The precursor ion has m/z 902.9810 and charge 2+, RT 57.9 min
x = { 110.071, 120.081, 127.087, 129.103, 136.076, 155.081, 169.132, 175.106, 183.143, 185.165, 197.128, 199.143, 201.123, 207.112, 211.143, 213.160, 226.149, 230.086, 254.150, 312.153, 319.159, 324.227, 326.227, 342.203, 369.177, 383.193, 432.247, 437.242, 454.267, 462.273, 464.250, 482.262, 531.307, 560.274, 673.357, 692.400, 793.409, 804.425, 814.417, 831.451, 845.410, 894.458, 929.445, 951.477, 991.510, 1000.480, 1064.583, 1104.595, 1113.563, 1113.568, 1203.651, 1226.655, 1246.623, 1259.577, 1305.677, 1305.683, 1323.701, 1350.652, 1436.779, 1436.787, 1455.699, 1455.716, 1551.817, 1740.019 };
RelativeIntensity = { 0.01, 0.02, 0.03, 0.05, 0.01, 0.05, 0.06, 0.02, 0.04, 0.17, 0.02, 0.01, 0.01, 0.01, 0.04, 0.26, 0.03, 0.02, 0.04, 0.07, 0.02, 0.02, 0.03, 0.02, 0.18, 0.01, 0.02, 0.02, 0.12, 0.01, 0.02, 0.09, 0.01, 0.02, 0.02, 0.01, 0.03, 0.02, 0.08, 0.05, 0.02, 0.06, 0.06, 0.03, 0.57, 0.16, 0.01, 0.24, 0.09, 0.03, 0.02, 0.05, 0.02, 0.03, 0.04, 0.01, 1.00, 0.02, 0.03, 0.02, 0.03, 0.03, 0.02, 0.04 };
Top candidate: GPVDIPLIADTNHSLSR
Chance of being right: 99%
Not ruled out: -
Monoisotopic mass: 1803.9479 Da
Precursor error: -0.3 ppm
Explained intensity: 51%
Observed mass: 1803.947 Da
Peptide ends: one end was not made by the enzyme
Order not shown by the fragments: G1-P2, T11-H13, S14-R17
Peak labels: 110.071: immonium H | 127.087: a2 | 155.081: b2 | 197.128: internal PV | 201.123: internal SL | 211.143: internal IP | 254.150: b3 | 312.153: internal PVD | 324.227: internal IPL | 369.177: b4 | 454.267: a5 | 462.273: y4 | 464.250: b5-H2O | 482.262: b5 | 692.400: b7 | 814.417: y7 | 929.445: y8 | 1000.480: y9 | 1113.563: y10 | 1226.655: y11 | 1305.683: y12-H2O | 1323.701: y12 | 1436.787: y13 | 1551.817: y14

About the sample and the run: Proteins were subjected to digestion with trypsin.